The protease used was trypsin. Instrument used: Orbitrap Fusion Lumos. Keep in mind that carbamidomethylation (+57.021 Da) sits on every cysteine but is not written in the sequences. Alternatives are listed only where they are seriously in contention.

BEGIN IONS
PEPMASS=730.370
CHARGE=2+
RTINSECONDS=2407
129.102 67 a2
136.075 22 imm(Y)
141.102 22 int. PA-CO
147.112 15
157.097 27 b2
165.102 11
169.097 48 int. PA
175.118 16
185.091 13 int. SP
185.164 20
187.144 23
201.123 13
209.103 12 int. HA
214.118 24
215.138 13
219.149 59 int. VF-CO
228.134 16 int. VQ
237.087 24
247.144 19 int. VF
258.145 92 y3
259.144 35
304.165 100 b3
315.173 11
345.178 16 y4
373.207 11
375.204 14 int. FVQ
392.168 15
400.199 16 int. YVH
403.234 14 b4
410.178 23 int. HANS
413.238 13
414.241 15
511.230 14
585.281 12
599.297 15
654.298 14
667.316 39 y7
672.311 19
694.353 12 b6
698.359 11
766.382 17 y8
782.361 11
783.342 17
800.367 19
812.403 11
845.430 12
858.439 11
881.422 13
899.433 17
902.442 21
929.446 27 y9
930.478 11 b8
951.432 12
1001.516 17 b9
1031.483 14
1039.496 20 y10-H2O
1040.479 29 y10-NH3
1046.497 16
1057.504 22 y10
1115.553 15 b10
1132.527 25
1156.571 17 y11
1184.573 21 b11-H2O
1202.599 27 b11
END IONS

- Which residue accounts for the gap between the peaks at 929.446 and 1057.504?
  The separation is 128.058, consistent with glutamine (Q) at residue mass 128.059.

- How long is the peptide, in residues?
  14 residues long.

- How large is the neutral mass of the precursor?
  With 1.00728 as the proton mass, (m/z − 1.00728) × 2 = 1458.725 Da.

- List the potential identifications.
  #1 GVFVQYVHANSPAA [99%]

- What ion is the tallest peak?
  The ion b3 accounts for m/z 304.165: the first 3 residues (GVF), charge 1+.